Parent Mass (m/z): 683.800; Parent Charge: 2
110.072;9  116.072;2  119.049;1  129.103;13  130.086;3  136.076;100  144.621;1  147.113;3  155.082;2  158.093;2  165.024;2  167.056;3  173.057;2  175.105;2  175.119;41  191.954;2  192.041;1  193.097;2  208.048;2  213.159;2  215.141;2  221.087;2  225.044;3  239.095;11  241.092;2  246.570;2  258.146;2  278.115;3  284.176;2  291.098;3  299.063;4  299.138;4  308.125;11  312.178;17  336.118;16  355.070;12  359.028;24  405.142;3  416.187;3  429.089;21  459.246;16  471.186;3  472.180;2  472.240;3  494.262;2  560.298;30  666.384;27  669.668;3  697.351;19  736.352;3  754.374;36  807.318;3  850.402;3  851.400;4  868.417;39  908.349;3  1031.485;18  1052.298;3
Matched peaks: {"136.076": "imm(Y)", "175.119": "y1", "868.417": "y7", "754.374": "y6", "560.298": "y4", "697.351": "y5", "1031.485": "y8", "312.178": "y2", "336.118": "b3", "459.246": "y3", "308.125": "a3", "110.072": "imm(H)", "851.400": "y7-NH3", "278.115": "internal YN", "850.402": "y7-H2O", "908.349": "b8", "807.318": "b7", "736.352": "y6-H2O", "158.093": "y1-NH3", "173.057": "b2"}
Interpretation: N[+0.9840]GYYNGHTFHR (very high)
Mods: deamidation on N1
Molecular formula: C61H79N19O18
Calculated mass: 1365.5850 Da
Protein match: Peptidylprolyl isomerase domain and WD repeat-containing protein 1 (PPWD1, Q96BP3)
Order taken from the database: N1-G2

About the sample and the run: Species sampled: Homo sapiens. The sample: strain: HEK293T; material: cells; method: Q Exactive, data-dependent MS/MS. Proteolysis: trypsin. Fragmentation technique: HCD.